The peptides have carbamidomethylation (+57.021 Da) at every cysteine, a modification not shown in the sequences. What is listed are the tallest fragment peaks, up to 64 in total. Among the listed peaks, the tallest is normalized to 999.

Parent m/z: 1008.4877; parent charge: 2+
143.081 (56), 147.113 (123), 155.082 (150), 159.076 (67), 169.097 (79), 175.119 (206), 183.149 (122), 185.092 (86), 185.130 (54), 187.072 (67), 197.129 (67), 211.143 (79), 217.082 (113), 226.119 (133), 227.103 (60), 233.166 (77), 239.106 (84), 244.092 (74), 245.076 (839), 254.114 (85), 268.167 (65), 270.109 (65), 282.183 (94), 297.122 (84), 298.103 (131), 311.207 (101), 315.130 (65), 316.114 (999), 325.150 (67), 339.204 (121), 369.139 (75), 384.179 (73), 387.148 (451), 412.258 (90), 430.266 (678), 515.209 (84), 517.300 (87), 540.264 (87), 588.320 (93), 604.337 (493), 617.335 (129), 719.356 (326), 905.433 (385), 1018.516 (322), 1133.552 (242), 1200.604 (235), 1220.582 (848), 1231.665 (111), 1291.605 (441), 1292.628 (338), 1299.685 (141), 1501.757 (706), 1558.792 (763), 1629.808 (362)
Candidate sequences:
#1 DEAAAGPLASDIWDSSPSVK | 99%
Modified residues: none
Monoisotopic mass: 2014.9484 Da
Precursor mass error: +6.2 ppm
Bonds covered: 15 of 19
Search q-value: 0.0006
Source protein: Uncharacterized protein (PANT1444_LOCUS11869, A0A7S0HR61)
Protein's organism: Phaeocystis antarctica
Neutral mass: 2014.961 Da
Residues the ladder does not order: D1-E2, P7-L8, P17-V19
Annotation:
y1	147.113
y4	430.266
y5	517.300
y6	604.337
y7	719.356
y8	905.433
y9	1018.516
y10	1133.552
y11	1220.582
y12	1291.605
y14	1501.757
y15	1558.792
y16	1629.808
b2	245.076
b3	316.114
b4	387.148
b6	515.209
y4-H2O	412.258
b3-H2O	298.103
b4-H2O	369.139
a2	217.082
AA internal	143.081
GP internal	155.082
AS internal	159.076
PL-CO internal	183.149
SP internal	185.092
LA internal	185.130
PL internal	211.143
AGP internal	226.119
GPL internal	268.167
PLA internal	282.183
AGPL internal	339.204

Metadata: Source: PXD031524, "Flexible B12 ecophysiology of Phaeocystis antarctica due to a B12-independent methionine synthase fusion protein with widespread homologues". Origin (species): Phaeocystis antarctica. The study examines how the Antarctic haptophyte Phaeocystis antarctica responds to a matrix of iron and vitamin B12 conditions, testing whether it requires B12. Cultures were analysed by label-free shotgun proteomics with proteogenomics, which detected a B12-independent methionine synthase fusion protein (MetE-fusion). Enzyme: trypsin. The instrument was Q Exactive.